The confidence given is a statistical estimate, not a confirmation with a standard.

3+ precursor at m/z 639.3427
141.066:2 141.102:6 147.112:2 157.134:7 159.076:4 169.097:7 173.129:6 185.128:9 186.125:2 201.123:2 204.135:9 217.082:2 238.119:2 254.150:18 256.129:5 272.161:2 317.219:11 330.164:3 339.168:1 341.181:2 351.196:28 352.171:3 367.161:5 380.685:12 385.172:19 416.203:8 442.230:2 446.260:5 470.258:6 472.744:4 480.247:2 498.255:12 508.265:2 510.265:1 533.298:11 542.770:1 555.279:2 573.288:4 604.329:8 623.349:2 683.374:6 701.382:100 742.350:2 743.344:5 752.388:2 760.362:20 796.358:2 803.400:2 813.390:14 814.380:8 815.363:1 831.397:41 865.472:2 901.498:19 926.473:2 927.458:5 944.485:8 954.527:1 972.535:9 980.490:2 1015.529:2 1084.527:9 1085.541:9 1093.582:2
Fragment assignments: int AS-H2O (141.066) | int PA-CO (141.102) | y1 (147.112) | int AL-CO (157.134) | int AS (159.076) | int PA (169.097) | int SL-CO (173.129) | int AL (185.128) | y2-H2O (186.125) | int SL (201.123) | y2 (204.135) | int SE (217.082) | int PAS-H2O (238.119) | int PVG (254.150) | int PAS (256.129) | int LAS (272.161) | y3 (317.219) | int SEL (330.164) | int PVGS (341.181) | y7++ (351.196) | int PASE (385.172) | b5 (442.230) | y4 (446.260) | int PASEL (498.255) | y5 (533.298) | int PASELG (555.279) | y6 (604.329) | y7-H2O (683.374) | y7 (701.382) | b8-H2O (742.350) | b8-NH3 (743.344) | b8 (760.362) | a9 (803.400) | b9-H2O (813.390) | b9-NH3 (814.380) | b9 (831.397) | y9 (901.498) | b10-H2O (926.473) | b10-NH3 (927.458) | b10 (944.485) | y10-H2O (954.527) | y10 (972.535) | b11 (1015.529) | b12-H2O (1084.527) | b12-NH3 (1085.541)
Proposed peptide: TPVGSFNGALASLPASELGK (95%)
Molecular formula: C85H138N22O28; Monoisotopic mass: 1915.0051 Da; Error: +0.6 ppm; Explained intensity: 87%; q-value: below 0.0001; Neutral mass: 1915.006 Da

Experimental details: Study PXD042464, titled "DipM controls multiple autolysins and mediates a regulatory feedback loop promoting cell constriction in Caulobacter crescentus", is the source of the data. The sample was prepared from Caulobacter vibrioides. The enzyme used for digestion was trypsin. Spectra from Q Exactive Plus, fragmentation method HCD.